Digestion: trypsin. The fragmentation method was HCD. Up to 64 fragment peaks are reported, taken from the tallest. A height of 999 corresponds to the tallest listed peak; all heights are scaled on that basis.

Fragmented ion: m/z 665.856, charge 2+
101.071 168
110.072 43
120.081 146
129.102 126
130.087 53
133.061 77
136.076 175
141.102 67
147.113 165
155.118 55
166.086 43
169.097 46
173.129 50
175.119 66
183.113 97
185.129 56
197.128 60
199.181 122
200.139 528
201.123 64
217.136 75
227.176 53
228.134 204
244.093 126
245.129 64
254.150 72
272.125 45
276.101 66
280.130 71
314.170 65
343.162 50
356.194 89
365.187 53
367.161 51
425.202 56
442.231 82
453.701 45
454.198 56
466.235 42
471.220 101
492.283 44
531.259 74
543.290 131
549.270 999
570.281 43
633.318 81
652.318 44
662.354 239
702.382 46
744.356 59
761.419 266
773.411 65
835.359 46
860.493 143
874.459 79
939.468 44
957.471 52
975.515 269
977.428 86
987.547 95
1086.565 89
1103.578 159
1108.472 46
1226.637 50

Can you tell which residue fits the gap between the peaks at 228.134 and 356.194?
Gap 128.060: glutamine (Q), residue mass 128.059.

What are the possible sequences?
1. NLQDVVIPSSMK - 0.99

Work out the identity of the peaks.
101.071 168 immonium Q
110.072 43 ?
120.081 146 ?
129.102 126 y1-18
130.087 53 y1-17
133.061 77 ?
136.076 175 ?
141.102 67 ?
147.113 165 y1
155.118 55 ?
166.086 43 ?
169.097 46 ?
173.129 50 ?
175.119 66 ?
183.113 97 ?
185.129 56 ?
197.128 60 ?
199.181 122 ?
200.139 528 a2
201.123 64 ?
217.136 75 ?
227.176 53 ?
228.134 204 b2
244.093 126 int QD
245.129 64 ?
254.150 72 ?
272.125 45 int PSS
276.101 66 ?
280.130 71 ?
314.170 65 int DVV
343.162 50 int QDV
356.194 89 b3
365.187 53 y3
367.161 51 ?
425.202 56 ?
442.231 82 int QDVV
453.701 45 ?
454.198 56 b4-17
466.235 42 ?
471.220 101 b4
492.283 44 ?
531.259 74 y5-18
543.290 131 y10-18^2
549.270 999 y5
570.281 43 b5
633.318 81 ?
652.318 44 ?
662.354 239 y6
702.382 46 ?
744.356 59 ?
761.419 266 y7
773.411 65 ?
835.359 46 ?
860.493 143 y8
874.459 79 ?
939.468 44 ?
957.471 52 ?
975.515 269 y9
977.428 86 ?
987.547 95 ?
1086.565 89 ?
1103.578 159 y10
1108.472 46 ?
1226.637 50 ?

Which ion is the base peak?
mz=549.270; ion=y5; description=the last 5 residues (PSSMK), charge 1+

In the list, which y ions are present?
y1, y3, y5, y6, y7, y8, y9 and y10.

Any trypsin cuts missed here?
No site was missed.